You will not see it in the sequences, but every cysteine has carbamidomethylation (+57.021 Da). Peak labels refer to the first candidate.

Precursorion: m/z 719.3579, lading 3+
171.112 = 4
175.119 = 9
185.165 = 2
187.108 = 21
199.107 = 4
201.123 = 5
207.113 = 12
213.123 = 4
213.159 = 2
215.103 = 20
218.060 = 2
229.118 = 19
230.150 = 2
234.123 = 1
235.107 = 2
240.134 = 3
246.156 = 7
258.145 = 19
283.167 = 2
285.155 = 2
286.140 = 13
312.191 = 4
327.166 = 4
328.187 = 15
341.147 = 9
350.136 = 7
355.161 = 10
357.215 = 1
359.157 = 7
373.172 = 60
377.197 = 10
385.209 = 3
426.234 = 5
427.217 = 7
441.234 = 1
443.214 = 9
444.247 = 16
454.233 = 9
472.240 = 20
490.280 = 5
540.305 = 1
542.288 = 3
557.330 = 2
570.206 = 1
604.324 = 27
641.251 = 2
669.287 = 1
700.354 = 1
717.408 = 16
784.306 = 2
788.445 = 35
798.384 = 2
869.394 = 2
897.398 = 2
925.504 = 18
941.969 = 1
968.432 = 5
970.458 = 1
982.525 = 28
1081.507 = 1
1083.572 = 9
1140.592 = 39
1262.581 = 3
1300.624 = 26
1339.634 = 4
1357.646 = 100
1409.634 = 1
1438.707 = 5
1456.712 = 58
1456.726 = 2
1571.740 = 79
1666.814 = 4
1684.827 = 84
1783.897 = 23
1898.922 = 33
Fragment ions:
- 175.119: y1
- 246.156: y2
- 377.197: y3
- 490.280: y4
- 604.324: y5
- 717.408: y6
- 788.445: y7
- 925.504: y8
- 982.525: y9
- 1083.572: y10
- 542.288: y10++
- 1140.592: y11
- 1300.624: y12
- 1357.646: y13
- 1456.712: y14
- 1571.740: y15
- 1684.827: y16
- 1783.897: y17
- 1898.922: y18
- 258.145: b3
- 373.172: b4
- 472.240: b5
- 700.354: b7
- 1339.634: y13-H2O
- 1438.707: y14-H2O
- 240.134: b3-H2O
- 355.161: b4-H2O
- 454.233: b5-H2O
- 230.150: a3
- 444.247: a5
- 171.112: internal GI
- 185.165: internal VL-CO
- 187.108: internal DV-CO
- 201.123: internal ID-CO
- 213.159: internal VL
- 215.103: internal DV
- 218.060: internal GC
- 229.118: internal ID
- 286.140: internal GID
- 328.187: internal IDV
- 385.209: internal GIDV
- 443.214: internal DVLD
Putative IDs:
1. SGIDVLDVGCGTGHAINLMAR - 99%
Mods: only the fixed ones
Bond coverage: 18 of 20
Protein's organism: Nitrososphaera viennensis
Measured neutral mass: 2155.052 Da
Order taken from the database: S1-I3

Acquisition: Source species: Nitrososphaera viennensis EN76. Recorded for this sample: strain: EN76; material: cells; treatment: copper limitation (TETA chelator); time: 13 days; extract: TRIzol protein extract. The proteins had been digested by trypsin. The instrument in this experiment was Q Exactive Plus. Multiply charged fragments may be listed at their singly charged m/z, since the data were charge-deconvoluted.